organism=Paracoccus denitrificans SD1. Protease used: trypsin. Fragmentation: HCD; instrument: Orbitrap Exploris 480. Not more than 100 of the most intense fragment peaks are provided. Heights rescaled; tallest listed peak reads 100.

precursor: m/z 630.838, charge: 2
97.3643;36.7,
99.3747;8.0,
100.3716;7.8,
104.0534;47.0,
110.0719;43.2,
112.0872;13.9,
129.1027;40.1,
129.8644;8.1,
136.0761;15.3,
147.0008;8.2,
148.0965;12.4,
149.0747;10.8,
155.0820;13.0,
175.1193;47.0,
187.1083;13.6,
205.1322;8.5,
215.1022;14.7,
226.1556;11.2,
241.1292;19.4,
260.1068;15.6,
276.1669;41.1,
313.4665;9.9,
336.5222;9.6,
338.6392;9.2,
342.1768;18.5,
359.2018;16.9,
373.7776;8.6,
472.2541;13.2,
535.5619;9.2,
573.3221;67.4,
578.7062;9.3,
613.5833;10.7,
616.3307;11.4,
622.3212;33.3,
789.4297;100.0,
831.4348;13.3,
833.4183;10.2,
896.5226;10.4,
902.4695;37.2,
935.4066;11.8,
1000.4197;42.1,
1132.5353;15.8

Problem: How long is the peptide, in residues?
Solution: Number of residues: 11.

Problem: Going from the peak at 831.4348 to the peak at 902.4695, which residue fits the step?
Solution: It works out to 71.0347, which fits alanine (A) (residue mass 71.0371).

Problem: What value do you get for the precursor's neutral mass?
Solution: With 1.00728 as the proton mass, (m/z − 1.00728) × 2 = 1259.661 Da.

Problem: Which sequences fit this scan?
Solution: DVTRPYVAPSR (99%)

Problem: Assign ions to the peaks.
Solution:
175.1193,y(1)
359.2018,y(3)
789.4297,y(7)
573.3221,y(10)(2+)
215.1022,b(2)
472.2541,b(4)
831.4348,b(7)
902.4695,b(8)
342.1768,y(3)-NH3
187.1083,a(2)
622.3212,precursor-NH3(2+)
112.0872,Imm-R-NH3
136.0761,Imm-Y

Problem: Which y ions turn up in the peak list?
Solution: y1, y3, y7 and y10.